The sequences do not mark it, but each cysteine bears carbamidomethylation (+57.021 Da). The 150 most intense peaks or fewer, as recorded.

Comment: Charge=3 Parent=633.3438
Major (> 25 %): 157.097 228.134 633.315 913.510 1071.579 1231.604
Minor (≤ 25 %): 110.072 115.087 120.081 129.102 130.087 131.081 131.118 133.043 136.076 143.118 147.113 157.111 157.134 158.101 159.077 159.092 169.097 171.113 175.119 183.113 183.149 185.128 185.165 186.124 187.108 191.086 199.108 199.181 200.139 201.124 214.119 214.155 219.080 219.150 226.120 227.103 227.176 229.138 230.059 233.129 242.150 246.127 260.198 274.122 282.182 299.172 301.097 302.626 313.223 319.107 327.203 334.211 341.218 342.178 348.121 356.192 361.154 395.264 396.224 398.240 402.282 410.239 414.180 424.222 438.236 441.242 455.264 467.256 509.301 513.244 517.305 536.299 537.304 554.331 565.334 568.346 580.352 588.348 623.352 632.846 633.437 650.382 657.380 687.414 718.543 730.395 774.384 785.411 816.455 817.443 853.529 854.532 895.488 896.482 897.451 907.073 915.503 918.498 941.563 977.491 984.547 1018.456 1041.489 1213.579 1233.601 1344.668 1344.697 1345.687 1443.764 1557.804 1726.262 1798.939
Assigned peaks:
147.113 y1 +K
402.282 y3 +RV
517.305 y4 +D
588.348 y5 +A
687.414 y6 +V
816.455 y7 +E
913.510 y8 +P
984.547 y9 +A
1071.579 y10 +S
536.299 y10++
1231.604 y11 +C
1344.697 y12 +I
1443.764 y13 +V
1557.804 y14 +N
1798.939 y17 +GAI
157.097 b2 +VG
228.134 b3 +A
341.218 b4 +I
455.264 b5 +N
554.331 b6 +V
130.087 y1-NH3
438.236 b5-NH3
537.304 b6-NH3
650.382 b7-NH3
897.451 b9-NH3
129.102 a2
200.139 a3
313.223 a4
131.081 int(SA-CO)
143.118 int(VA-CO)
157.134 int(AI-CO)
159.077 int(SA)
169.097 int(AP)
171.113 int(VA)
185.128 int(AI)
186.124 int(NV-CO)
199.108 int(PE-CO)
214.119 int(NV)
227.103 int(PE)
242.150 int(GAI)
246.127 int(IC-CO)
274.122 int(IC)
299.172 int(AIN)
301.097 int(CSA-H2O)
319.107 int(CSA)
327.203 int(INV)
356.192 int(GAIN)
361.154 int(ICS)
398.240 int(AINV)
133.043 imm(C(cam))
158.101 b2 iso1
229.138 b3 iso1
Putative peptide: VGAINVICSAPEVADRVK - confident
Formula: C81H140N24O26S | Monoisotopic mass: 1897.0091 Da | Mass error: +0.2 ppm | Share of listed intensity explained: 72% | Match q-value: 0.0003 | Taxon: Brachypodium distachyon | Order not shown by the fragments: R16-V17

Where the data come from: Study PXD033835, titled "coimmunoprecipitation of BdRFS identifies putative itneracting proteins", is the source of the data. The sample under study is from Brachypodium distachyon. Sample conditions: material: leaf; health: healthy; extract: co-immunoprecipitation eluate, in-gel trypsin digest. The peptides come from proteins digested with trypsin. Spectra were acquired on Q Exactive HF. The software merged each recognised isotope cluster into one peak at charge 1.